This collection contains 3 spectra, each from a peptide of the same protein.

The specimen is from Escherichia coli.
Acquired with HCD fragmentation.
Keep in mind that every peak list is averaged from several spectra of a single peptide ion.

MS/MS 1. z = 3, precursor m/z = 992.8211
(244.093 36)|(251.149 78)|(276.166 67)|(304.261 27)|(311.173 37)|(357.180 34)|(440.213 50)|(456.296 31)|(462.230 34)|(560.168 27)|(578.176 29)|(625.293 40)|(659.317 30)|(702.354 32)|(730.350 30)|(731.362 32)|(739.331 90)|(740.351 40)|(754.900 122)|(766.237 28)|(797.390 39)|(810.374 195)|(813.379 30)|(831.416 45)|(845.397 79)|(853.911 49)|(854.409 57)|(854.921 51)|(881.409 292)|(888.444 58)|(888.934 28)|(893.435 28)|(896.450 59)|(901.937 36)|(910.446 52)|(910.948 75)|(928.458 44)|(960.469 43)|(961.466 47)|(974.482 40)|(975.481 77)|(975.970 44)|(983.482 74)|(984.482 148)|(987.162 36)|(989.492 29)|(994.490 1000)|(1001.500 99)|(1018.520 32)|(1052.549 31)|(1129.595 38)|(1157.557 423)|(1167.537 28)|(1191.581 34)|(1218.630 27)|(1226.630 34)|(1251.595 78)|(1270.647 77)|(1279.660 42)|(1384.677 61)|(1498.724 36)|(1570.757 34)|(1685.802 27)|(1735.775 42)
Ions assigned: y2 276.166, b3-H2O 311.173, b4-NH3 440.213, y4 462.230, y5 625.293, b5 659.317, a6 702.354, b6 730.350, b13-NH3++ 731.362, y6 739.331, y7 810.374, b7-H2O 813.379, b15-NH3++ 845.397, b15++ 853.911, b15++ isotope 854.409, b15++ 2nd isotope 854.921, y8 881.409, b16-NH3++ 901.937, b16++ 910.446, b16++ isotope 910.948, b9-H2O 983.482, b9-NH3 984.482, y9 994.490, b9 1001.500, b10 1129.595, y10 1157.557, y22-H2O++ 1251.595, y11 1270.647, y12 1384.677, y13 1498.724
Assignment: KAEQW(ox)ATGLKYDANNIYLAANYGETR
Confidence: 0.99
Could also be: n/a

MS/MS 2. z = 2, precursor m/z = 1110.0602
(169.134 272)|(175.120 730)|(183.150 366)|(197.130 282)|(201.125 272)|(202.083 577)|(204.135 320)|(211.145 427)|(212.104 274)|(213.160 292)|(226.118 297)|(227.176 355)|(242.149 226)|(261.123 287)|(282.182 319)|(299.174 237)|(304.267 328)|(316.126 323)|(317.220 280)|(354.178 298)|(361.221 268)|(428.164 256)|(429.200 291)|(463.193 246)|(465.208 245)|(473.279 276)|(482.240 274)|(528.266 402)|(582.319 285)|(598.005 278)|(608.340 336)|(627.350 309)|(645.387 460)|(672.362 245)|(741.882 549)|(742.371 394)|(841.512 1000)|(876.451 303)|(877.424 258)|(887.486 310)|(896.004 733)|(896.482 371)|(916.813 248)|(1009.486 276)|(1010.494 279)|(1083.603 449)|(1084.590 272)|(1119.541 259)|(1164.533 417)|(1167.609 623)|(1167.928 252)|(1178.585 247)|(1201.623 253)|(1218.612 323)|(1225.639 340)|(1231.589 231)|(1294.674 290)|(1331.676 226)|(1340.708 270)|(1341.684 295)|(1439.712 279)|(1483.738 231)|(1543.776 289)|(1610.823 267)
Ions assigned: b2 202.083, y2 204.135, b3 316.126, y3 317.220, b4 463.193, y5 608.340, b11 1164.533, y11 1225.639, y12 1340.708, y13 1439.712
Assignment: NSNFFGLVDGLNF(ox)AVQYLGK
Confidence: 0.99
Could also be: n/a

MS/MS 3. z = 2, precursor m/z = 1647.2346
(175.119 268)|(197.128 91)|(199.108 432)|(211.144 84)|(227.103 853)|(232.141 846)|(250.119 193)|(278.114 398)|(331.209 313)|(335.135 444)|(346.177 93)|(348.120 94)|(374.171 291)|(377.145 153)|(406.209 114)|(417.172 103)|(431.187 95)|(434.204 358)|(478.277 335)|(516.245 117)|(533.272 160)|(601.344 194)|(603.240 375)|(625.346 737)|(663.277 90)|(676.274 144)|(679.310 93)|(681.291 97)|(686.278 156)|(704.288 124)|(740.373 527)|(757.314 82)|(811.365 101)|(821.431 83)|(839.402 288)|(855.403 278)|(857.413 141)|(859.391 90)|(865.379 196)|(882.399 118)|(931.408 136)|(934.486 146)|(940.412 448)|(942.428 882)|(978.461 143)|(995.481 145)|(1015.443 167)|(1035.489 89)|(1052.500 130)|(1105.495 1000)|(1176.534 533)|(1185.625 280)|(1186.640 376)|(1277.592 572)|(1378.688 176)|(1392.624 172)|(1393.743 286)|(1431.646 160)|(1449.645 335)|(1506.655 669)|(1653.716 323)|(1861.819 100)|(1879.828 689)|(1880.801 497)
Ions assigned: y1 175.119, internal-PE-CO 199.108, internal-LP 211.144, internal-PE 227.103, y2 232.141, y3 331.209, internal-PEF 374.171, internal-FGGD 377.145, internal-PEFG 431.187, y4 478.277, b5-H2O 516.245, internal-PEFGGD 603.240, y5 625.346, y6 740.373, y7 855.403, y17-H2O++ 931.408, y17++ 940.412, y8 942.428, y9 1105.495, y10 1176.534, y11 1277.592, y14 1506.655, y15 1653.716, y17-H2O 1861.819, y17 1879.828, y17 isotope 1880.801
Assignment: GVVYDALGYTDM(ox)LPEFGGDTAYSDDFFVGR
Confidence: 0.99
Could also be: n/a

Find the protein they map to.
Outer membrane porin F (ompF, P02931).

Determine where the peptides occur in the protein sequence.
GVVYDALGYTDMLPEFGGDTAYSDDFFVGR (125-154), NSNFFGLVDGLNFAVQYLGK (163-182), KAEQWATGLKYDANNIYLAANYGETR (232-257).

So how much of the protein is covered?
That is 76 of 362 residues, so 21%.